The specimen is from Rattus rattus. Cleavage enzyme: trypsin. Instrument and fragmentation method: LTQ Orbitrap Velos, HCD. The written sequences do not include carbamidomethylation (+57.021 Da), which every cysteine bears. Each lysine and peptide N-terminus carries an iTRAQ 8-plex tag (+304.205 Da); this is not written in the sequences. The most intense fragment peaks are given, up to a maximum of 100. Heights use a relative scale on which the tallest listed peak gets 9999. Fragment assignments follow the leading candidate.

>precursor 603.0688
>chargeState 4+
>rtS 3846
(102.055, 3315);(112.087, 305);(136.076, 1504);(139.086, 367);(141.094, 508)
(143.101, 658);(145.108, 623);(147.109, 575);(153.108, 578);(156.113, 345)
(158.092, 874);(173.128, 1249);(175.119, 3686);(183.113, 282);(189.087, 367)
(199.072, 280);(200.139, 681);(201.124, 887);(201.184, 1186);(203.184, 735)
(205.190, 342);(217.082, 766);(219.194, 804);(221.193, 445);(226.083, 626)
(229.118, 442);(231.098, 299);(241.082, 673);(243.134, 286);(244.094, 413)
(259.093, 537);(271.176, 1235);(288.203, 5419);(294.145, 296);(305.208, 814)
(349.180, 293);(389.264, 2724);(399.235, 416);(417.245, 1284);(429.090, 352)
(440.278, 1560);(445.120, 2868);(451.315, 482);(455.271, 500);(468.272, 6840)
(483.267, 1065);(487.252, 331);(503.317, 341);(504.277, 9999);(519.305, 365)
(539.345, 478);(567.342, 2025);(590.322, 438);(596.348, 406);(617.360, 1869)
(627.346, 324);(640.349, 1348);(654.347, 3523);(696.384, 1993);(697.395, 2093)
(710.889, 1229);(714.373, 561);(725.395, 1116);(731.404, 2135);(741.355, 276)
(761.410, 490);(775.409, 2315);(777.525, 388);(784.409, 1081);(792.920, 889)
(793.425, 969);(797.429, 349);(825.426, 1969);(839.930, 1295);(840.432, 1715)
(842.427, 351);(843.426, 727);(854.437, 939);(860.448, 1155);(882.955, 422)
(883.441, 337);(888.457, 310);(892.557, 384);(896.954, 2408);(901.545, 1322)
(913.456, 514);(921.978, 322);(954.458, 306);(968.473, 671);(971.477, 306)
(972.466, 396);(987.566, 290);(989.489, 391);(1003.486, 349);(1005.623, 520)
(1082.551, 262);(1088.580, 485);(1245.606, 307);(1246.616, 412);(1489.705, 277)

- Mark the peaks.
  {"504.277": "y4", "468.272": "b1", "288.203": "y2", "175.119": "y1", "654.347": "b8 2+", "102.055": "immonium E", "896.954": "b12 2+", "775.409": "b10 2+", "731.404": "y6", "567.342": "b2", "696.384": "b3", "825.426": "b4", "617.360": "y5", "840.432": "b11 2+ 13C", "440.278": "a1", "136.076": "immonium Y", "839.930": "b11 2+", "417.245": "y3", "173.128": "int. IS-CO", "271.176": "y2-NH3", "710.889": "b9 2+", "860.448": "y7", "725.395": "int. PRTQLE", "784.409": "y13-NH3 2+", "483.267": "int. PRTQ", "793.425": "y13 2+ 13C", "792.920": "y13 2+", "201.124": "int. IS", "158.092": "y1-NH3", "305.208": "cleaved tag", "217.082": "int. SE", "843.426": "y7-NH3", "241.082": "int. EE-H2O", "226.083": "int. EN-H2O", "714.373": "y6-NH3", "259.093": "int. EE", "913.456": "y15-NH3 2+", "539.345": "a2", "229.118": "int. VE", "590.322": "b7 2+", "399.235": "y3-H2O", "244.094": "int. EN", "596.348": "int. PRTQL", "972.466": "y8-NH3", "989.489": "y8", "189.087": "int. SE-CO", "842.427": "y7-H2O", "797.429": "a4", "487.252": "y4-NH3", "112.087": "immonium R-NH3", "231.098": "int. EE-CO", "243.134": "int. LE", "183.113": "int. IS-H2O", "199.072": "int. SE-H2O"}

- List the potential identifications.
  YVEEPRTQLEENISELR 0.99

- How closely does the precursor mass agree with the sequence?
  Referenced to the computed m/z of 603.0695, the error is -1.2 ppm.